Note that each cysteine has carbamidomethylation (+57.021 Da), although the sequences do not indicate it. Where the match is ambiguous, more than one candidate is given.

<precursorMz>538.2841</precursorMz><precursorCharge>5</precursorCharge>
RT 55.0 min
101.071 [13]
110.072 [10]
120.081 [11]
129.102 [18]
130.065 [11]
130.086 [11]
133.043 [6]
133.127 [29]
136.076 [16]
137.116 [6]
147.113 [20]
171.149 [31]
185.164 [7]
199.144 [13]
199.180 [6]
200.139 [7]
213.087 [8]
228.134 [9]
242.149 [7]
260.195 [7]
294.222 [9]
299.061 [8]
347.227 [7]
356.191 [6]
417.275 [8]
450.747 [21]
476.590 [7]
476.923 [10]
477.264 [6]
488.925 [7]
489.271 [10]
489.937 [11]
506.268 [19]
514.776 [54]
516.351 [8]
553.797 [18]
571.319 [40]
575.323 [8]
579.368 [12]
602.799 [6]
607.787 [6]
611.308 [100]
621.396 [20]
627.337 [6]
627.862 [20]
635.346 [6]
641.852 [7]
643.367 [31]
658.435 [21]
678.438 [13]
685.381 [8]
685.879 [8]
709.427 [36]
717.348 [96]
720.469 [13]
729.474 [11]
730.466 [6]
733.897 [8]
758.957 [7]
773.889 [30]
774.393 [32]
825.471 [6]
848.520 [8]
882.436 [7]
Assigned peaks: 611.308 = b(10)^2, 717.348 = b(12)^2, 514.776 = y(9)^2, 571.319 = y(10)^2, 774.393 = b(13)^2+i, 773.889 = b(13)^2, 450.747 = y(8)^2, 627.862 = y(11)^2, 147.113 = y(1), 506.268 = y(9)-17^2, 553.797 = b(9)^2, 129.102 = y(1)-18, 101.071 = immonium Q, 130.086 = y(1)-17, 489.271 = b(8)^2, 228.134 = b(2), 733.897 = y(13)^2, 213.087 = int(DP), 347.227 = y(3), 200.139 = a(2), 242.149 = int(LQ), 260.195 = y(2), 602.799 = b(10)-17^2
Top candidate: NIRGPRPWEDPDLLQGRNPESLK
Match probability: 0.99
Could also be: none
Modified residues: none; Chemical formula: C117H187N37O36; Matched intensity: 55%; Protein: Cytochrome c oxidase assembly protein COX16 homolog, mitochondrial (COX16, Q9P0S2); Measured neutral mass: 2686.384 Da

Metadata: Sample organism: Homo sapiens. Recorded for this sample: extract: whole proteome; method: triplex SILAC (light/medium/heavy), basic reversed-phase fractionation, Q Exactive; silac mix: light lenalidomide 1 uM, medium lenalidomide 10 uM, heavy DMSO; fraction: 08. Digestion protease: trypsin. The method of fragmentation was HCD.